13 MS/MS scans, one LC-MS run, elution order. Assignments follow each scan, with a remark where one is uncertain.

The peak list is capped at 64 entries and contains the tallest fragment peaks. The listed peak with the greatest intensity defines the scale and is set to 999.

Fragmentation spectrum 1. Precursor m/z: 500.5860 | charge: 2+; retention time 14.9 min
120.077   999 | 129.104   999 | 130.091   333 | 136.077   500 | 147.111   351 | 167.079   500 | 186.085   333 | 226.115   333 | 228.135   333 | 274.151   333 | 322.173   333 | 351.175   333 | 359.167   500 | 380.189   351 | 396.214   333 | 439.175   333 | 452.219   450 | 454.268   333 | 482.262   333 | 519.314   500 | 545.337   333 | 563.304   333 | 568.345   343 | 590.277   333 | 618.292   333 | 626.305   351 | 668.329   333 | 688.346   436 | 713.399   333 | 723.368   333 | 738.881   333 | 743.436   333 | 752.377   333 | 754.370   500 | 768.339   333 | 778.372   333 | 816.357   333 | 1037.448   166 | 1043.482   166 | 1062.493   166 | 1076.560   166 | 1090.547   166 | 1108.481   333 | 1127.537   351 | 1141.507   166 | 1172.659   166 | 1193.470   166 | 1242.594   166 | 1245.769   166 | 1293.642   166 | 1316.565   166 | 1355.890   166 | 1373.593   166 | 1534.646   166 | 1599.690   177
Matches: unknown

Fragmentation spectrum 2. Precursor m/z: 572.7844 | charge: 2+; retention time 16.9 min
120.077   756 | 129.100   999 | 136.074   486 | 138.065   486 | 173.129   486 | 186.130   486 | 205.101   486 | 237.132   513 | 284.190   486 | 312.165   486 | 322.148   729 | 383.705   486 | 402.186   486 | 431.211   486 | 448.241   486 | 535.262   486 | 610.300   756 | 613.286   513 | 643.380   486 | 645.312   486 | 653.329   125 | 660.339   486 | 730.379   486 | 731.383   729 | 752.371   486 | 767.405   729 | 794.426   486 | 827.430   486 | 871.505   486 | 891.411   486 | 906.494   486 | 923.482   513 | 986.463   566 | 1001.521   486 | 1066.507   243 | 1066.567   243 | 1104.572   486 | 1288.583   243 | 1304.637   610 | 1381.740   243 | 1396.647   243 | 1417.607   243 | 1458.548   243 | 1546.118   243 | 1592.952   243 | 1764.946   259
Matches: no peptide assigned

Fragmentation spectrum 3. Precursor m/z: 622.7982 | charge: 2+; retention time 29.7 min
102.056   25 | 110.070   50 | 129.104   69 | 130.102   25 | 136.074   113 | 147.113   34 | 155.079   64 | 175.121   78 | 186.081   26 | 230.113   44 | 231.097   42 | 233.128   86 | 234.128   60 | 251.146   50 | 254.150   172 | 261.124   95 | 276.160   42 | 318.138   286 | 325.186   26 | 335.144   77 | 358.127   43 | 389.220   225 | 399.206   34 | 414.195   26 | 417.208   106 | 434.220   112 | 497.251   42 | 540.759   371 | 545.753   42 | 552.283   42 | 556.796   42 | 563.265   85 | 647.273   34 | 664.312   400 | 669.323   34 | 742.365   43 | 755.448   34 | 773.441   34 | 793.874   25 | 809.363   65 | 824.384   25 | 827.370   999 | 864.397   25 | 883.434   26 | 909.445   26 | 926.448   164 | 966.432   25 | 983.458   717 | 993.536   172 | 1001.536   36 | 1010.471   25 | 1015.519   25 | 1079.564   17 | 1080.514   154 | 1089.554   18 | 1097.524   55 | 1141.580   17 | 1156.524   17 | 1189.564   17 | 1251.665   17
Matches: no reliable match

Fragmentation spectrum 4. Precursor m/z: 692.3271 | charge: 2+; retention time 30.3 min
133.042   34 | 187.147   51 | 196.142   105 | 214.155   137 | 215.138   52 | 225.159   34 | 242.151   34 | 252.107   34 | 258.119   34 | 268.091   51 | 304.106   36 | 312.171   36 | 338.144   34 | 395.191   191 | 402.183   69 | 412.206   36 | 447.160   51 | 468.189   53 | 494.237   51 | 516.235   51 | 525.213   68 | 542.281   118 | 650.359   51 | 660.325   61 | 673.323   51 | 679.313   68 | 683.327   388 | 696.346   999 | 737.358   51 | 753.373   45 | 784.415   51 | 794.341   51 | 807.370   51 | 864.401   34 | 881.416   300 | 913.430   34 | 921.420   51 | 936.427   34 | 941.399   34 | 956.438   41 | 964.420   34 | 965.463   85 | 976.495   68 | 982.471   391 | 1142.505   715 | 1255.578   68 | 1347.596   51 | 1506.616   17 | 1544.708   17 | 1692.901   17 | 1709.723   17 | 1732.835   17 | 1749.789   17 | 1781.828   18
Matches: no confident match

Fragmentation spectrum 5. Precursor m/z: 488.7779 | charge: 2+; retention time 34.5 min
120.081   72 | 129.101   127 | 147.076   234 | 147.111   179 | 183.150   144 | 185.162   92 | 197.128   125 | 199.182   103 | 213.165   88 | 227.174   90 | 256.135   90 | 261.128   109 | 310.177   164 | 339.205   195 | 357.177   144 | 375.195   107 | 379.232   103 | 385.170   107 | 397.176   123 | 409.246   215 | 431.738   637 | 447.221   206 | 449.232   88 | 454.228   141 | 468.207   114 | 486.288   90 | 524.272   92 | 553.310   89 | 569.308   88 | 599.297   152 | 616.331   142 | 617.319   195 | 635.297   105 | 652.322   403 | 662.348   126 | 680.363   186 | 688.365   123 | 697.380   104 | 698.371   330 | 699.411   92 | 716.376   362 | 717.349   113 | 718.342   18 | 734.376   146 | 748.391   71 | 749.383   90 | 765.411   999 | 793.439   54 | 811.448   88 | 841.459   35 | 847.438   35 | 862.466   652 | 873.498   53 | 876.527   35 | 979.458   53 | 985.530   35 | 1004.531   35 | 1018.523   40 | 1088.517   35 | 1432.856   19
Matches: not identified

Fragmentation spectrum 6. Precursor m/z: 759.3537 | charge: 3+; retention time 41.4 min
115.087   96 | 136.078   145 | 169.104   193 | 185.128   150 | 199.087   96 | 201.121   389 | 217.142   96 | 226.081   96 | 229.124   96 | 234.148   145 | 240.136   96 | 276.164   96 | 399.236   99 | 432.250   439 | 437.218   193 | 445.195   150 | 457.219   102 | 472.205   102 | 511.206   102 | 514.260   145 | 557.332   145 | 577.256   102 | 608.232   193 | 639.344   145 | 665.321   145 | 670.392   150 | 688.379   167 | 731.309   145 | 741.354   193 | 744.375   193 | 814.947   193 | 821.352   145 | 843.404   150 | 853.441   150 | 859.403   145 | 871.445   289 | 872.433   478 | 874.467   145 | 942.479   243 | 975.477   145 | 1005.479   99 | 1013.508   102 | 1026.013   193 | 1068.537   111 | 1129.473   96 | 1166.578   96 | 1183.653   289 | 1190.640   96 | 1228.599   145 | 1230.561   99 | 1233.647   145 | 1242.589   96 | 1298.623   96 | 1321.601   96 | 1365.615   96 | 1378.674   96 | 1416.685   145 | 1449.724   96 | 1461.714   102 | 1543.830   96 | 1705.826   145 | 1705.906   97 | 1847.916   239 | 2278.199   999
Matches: not identified

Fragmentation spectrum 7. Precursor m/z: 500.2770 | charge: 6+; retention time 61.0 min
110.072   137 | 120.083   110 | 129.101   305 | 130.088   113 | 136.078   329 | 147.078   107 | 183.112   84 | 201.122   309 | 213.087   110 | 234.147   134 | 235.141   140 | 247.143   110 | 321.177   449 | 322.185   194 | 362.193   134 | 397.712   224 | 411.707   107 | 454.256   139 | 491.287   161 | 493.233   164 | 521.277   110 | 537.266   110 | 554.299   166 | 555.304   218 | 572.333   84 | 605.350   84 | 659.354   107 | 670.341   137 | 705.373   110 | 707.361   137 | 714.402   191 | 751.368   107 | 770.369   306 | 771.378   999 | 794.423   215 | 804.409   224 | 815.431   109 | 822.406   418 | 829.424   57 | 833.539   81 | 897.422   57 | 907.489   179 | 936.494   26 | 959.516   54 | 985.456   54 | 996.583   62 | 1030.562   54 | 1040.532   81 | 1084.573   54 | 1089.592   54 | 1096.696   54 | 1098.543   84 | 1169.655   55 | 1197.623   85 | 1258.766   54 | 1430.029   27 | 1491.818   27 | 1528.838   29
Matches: no peptide assigned

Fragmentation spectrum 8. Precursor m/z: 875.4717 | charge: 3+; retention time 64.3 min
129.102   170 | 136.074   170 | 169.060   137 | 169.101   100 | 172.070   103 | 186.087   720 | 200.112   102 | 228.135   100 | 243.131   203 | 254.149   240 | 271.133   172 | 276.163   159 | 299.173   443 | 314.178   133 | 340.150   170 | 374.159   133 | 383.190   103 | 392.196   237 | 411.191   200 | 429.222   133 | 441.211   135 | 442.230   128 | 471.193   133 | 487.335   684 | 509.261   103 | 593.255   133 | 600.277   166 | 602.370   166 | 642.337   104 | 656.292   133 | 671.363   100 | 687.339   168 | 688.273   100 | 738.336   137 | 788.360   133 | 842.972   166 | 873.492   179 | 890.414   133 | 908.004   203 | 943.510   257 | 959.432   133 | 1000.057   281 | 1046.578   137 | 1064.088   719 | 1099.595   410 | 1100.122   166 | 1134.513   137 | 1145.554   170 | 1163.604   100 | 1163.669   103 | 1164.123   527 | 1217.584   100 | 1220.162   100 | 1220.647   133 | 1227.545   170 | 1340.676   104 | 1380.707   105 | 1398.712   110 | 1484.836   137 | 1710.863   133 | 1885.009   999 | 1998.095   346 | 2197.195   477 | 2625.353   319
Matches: unknown

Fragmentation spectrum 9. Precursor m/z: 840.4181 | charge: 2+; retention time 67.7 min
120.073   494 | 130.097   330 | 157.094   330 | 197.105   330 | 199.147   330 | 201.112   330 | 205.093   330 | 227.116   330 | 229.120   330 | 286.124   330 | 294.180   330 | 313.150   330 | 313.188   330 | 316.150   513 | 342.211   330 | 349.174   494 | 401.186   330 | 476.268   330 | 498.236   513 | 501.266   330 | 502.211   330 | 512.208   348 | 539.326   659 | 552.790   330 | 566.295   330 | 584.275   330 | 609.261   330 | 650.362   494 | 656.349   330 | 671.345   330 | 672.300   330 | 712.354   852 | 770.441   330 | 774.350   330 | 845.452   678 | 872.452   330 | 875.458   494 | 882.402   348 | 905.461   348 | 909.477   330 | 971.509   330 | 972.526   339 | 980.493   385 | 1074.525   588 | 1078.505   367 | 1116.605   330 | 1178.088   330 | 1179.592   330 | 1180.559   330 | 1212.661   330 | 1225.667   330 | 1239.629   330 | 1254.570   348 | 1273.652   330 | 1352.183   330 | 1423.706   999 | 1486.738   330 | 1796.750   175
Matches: unassigned

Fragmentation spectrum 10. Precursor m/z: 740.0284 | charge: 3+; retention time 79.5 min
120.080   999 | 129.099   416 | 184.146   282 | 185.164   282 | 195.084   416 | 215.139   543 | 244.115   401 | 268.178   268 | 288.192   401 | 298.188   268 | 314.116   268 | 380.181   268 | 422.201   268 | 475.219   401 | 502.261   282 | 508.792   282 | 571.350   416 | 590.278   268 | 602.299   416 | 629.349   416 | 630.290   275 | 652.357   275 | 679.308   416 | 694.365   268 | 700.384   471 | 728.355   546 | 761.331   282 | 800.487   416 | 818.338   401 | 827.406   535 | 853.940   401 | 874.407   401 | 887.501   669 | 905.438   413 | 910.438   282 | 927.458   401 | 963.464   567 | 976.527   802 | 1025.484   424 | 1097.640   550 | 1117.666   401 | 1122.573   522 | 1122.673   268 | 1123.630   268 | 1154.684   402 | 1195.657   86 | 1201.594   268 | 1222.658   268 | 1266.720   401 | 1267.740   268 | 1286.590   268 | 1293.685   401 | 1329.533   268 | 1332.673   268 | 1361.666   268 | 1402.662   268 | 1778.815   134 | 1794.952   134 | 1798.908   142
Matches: none found

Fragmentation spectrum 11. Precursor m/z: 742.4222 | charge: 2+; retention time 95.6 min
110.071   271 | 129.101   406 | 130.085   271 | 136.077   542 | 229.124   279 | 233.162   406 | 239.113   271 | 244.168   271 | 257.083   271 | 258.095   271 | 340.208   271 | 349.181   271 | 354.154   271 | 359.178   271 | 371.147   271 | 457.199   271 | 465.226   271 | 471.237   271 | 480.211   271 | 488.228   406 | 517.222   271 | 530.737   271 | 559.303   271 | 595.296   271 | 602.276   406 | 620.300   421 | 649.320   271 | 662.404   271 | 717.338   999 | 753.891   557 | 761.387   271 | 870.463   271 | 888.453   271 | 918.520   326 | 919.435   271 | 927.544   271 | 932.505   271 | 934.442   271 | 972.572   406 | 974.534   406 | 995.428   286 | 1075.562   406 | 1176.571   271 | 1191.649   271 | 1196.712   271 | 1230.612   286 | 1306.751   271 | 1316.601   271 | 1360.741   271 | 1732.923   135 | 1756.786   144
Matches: no peptide assigned

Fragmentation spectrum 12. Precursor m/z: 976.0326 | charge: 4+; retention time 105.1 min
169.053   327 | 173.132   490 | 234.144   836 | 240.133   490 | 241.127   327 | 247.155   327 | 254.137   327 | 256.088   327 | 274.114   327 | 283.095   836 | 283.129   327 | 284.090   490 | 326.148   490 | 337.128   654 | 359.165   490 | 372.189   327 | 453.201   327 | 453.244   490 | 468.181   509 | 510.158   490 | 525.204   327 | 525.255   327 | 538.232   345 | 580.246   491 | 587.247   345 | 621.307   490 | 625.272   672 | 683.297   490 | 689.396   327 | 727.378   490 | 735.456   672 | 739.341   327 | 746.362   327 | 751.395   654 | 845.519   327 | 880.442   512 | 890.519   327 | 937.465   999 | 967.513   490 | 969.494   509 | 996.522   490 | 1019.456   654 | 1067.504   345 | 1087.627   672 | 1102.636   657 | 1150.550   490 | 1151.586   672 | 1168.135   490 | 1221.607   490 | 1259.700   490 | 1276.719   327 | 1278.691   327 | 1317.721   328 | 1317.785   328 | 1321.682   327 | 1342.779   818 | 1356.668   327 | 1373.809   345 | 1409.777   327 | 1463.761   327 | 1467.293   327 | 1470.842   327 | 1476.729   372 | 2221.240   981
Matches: none found

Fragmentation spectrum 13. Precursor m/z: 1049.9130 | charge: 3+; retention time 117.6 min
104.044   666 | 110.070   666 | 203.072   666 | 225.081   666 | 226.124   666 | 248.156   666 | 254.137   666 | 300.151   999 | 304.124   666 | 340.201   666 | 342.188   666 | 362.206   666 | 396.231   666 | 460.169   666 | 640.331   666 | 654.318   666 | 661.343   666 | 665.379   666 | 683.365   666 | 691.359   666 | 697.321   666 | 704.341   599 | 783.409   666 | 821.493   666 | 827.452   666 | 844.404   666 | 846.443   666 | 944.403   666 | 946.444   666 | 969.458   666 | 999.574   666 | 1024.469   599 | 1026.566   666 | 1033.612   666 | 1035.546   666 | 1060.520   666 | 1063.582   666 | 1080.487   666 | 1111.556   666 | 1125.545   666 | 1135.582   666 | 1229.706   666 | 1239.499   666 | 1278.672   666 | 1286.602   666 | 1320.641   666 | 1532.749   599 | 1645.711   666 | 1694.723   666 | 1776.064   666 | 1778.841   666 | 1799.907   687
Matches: unassigned

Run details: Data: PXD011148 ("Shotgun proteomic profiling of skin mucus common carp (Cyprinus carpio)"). The sample was prepared from Cyprinus carpio. Sample details: material: skin mucus; treatment: Ichthyophthirius multifiliis exposure by cohabitation; time: 9 days post-exposure; group: exposed 9 days. The proteins were cleaved with trypsin. MS used: TripleTOF 5600.